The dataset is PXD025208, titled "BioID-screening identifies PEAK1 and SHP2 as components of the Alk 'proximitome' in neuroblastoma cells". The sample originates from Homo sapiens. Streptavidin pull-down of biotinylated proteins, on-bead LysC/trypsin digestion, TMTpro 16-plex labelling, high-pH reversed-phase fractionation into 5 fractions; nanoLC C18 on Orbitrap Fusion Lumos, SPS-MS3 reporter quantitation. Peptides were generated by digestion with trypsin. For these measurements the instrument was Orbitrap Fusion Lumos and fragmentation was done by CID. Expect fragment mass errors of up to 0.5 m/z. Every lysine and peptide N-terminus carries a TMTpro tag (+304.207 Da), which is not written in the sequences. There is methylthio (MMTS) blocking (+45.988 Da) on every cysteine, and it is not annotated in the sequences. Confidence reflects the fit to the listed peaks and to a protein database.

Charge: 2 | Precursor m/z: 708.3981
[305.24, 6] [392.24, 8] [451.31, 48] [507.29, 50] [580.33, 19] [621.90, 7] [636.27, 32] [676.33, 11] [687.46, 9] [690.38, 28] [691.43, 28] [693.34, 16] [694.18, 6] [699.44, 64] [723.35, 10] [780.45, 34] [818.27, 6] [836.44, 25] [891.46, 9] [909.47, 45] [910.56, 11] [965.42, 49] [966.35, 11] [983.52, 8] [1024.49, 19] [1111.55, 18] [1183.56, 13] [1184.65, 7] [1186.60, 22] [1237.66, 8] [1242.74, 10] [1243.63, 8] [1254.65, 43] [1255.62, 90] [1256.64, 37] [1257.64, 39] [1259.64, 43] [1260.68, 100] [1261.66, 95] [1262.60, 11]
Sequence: SDESLEK 99%
Calculated monoisotopic mass: 1414.7801 Da
Precursor mass error: +1.1 ppm
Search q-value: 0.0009
Protein match: Chromodomain-helicase-DNA-binding protein 7 (CHD7, Q9P2D1)
Location: 2007-2013
Taxon: Homo sapiens
Precursor neutral mass: 1414.782 Da
Residues whose order the peaks leave open: none
Peak labels: 451.31 y1, 580.33 y2, 693.34 y3, 780.45 y4, 909.47 y5, 1024.49 y6, 392.24 b1, 507.29 b2, 636.27 b3, 723.35 b4, 836.44 b5, 965.42 b6, 676.33 y3-NH3, 891.46 y5-H2O, 818.27 b5-H2O, 699.44 prec-H2O++, 694.18 y3 13C, 910.56 y5 13C, 966.35 b6 13C